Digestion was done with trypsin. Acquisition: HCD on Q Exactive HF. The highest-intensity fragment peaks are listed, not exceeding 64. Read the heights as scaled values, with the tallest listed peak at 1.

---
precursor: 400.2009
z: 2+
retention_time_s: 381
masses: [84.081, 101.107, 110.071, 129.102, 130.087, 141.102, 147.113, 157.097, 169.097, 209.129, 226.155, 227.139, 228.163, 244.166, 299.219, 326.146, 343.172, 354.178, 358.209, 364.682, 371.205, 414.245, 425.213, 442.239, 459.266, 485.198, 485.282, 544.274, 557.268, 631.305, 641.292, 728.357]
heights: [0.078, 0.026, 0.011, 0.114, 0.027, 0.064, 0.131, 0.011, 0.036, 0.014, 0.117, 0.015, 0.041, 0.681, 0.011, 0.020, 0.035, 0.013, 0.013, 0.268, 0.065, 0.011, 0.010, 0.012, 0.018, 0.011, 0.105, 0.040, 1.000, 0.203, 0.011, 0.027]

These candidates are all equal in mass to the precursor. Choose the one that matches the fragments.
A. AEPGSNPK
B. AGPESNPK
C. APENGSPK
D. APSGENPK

Answer: D
For the b and y ions, the match counts are 5 for A, 5 for B, 6 for C and 8 for D.

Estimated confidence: 0.99
Assignments: y1 (147.113), y2 (244.166), y3 (358.209), y5 (544.274), y6 (631.305), y7 (728.357), y7(2+) (364.682), b2 (169.097), y1-H2O (129.102), y1-NH3 (130.087), y2-H2O (226.155), y2-NH3 (227.139), a2 (141.102), internal PSGEN (485.198), immonium K-NH3 (84.081), immonium K (101.107)